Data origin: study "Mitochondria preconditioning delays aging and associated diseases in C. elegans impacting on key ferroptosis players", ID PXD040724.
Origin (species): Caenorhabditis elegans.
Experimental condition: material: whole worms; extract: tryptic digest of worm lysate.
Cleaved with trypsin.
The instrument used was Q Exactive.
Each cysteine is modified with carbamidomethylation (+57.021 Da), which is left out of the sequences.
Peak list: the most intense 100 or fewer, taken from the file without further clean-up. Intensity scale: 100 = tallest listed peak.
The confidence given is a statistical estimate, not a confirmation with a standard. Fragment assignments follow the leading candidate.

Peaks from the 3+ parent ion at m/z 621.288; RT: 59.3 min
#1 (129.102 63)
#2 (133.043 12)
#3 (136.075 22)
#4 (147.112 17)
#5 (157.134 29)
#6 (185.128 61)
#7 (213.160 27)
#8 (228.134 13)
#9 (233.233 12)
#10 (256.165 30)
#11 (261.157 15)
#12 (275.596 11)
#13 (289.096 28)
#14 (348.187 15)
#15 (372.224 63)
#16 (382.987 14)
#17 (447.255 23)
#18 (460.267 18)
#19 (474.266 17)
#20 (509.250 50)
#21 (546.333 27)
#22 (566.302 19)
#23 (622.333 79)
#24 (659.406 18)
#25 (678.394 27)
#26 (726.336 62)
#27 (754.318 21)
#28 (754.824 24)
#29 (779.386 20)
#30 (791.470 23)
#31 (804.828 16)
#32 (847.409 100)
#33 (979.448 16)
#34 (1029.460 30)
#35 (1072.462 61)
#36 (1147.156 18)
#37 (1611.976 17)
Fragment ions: y1-H2O 129.102, imm(C(cam)) 133.043, y1 147.112, a2 157.134, b2 185.128, b3 256.165, y4 372.224, y6 566.302, y7 726.336, y13++ 754.318, y13++ 13C 754.824, y10 1072.462
Best candidate: IAAVCQFCSVCGHPGAK
Posterior probability: 99%
Modified residues: only the fixed ones | Chemical formula: C78H124N24O23S3 | Intensity explained: 41% | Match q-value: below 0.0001 | Source protein: Dauer abnormal formation protein 25 (daf-25, Q9N3Q8) | Position in protein: 314-330 | Taxon: Caenorhabditis elegans | Observed mass: 1860.842 Da | Order not shown by the fragments: I1-A2, C5-F7, C8-V10, G12-H13, P14-A16